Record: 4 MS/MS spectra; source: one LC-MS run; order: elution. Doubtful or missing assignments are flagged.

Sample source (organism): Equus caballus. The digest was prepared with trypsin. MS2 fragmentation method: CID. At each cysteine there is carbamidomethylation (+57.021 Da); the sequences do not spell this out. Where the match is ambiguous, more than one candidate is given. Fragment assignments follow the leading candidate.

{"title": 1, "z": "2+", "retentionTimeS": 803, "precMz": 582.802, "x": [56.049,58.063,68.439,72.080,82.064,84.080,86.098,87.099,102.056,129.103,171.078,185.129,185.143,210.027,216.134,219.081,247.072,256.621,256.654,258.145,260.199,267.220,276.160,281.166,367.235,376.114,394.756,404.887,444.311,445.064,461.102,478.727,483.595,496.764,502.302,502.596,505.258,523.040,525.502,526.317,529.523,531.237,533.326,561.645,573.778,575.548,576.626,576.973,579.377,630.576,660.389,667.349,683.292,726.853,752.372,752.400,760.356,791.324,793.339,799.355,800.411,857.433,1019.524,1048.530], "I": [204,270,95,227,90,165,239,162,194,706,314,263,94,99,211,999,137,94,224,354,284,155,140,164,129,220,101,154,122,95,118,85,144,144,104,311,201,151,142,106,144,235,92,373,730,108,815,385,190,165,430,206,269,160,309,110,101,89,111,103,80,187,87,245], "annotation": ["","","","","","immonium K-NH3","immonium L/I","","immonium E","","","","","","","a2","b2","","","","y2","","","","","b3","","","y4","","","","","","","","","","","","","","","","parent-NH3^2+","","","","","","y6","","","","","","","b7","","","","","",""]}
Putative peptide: DMEKSEALLK as its M+1 isotope
Assignment confidence: leaning
Observed mass: 1163.589 Da (M+1 peak)

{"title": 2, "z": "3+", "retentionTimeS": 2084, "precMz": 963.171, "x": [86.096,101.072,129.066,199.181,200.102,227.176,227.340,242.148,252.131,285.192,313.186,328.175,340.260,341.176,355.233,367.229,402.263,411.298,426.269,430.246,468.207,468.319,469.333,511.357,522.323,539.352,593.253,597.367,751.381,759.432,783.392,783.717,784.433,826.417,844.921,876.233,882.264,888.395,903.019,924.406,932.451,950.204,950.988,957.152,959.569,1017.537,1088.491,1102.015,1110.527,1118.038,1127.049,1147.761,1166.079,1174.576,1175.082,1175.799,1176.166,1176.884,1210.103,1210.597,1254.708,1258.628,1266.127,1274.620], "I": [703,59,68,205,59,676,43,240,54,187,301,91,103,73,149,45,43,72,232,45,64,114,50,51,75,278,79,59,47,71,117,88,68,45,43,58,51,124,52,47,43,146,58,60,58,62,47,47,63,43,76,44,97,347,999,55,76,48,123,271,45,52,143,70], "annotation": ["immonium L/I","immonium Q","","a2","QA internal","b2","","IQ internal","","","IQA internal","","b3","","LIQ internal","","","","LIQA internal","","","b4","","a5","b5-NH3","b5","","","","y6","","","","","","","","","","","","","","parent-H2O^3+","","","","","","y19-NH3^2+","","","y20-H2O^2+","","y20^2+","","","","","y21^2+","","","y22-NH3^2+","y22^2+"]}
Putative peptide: LLIQAPPGEFLN[Deamidated]AFDDLCLLVRDEK
Assignment confidence: tentative
Observed mass: 2886.491 Da

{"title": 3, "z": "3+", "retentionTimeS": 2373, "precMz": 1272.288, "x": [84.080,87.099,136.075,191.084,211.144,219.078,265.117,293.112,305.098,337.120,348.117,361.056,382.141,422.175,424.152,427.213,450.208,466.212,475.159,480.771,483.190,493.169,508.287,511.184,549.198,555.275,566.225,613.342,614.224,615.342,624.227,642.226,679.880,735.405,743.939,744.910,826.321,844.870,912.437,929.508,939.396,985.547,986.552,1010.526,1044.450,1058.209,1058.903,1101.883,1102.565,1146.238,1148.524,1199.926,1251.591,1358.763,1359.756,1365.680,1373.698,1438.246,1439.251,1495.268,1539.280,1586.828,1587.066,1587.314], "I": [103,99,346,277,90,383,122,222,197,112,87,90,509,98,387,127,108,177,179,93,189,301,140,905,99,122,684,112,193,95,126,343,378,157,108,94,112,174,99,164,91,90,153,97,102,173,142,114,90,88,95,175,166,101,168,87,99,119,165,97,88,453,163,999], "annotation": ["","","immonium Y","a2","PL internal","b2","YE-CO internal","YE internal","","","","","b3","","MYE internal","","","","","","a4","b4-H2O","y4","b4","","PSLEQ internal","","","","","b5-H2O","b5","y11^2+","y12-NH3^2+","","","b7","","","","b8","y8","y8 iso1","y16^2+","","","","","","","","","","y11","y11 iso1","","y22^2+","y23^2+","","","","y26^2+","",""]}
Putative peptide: SMYEMPSLEQDLEQLYQELQPLYLNLHAYVR as its M+1 isotope
Assignment confidence: leaning
Runners-up: SMYEMPSLEQDLEQ[Deamidated]LYQELQPLYLNLHAYVR (doubtful); SMYEMPSLEQ[Deamidated]DLEQLYQELQPLYLNLHAYVR (doubtful); SMYEMPSLEQDLEQLYQELQ[Deamidated]PLYLNLHAYVR (doubtful)
Observed mass: 3813.842 Da (M+1 peak)

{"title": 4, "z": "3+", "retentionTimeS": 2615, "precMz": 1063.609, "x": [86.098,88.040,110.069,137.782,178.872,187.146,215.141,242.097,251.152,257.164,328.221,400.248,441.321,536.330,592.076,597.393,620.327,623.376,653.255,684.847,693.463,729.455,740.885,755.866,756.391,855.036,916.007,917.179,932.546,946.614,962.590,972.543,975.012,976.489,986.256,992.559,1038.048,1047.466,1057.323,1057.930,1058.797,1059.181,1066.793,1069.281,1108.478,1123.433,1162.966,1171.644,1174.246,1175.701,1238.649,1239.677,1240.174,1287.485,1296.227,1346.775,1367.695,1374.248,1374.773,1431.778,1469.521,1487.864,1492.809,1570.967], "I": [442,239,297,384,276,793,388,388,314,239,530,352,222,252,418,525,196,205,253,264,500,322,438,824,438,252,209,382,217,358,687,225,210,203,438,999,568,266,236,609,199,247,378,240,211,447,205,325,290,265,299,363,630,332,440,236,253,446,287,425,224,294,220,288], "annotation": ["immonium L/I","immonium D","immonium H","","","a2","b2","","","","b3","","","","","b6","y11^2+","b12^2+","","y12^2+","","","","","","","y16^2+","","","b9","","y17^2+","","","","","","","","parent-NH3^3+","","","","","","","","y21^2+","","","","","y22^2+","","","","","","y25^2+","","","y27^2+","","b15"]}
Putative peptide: TLLLGVLHVLDALLVHIEGHLQ[Deamidated]SLATQQR
Assignment confidence: doubtful
Runners-up: TLLLGVLHVLDALLVHIEGHLQSLATQ[Deamidated]QR (doubtful); TLLLGVLHVLDALLVHIEGHLQSLATQQ[Deamidated]R (doubtful)
The peaks do not settle the modification site.
Observed mass: 3187.805 Da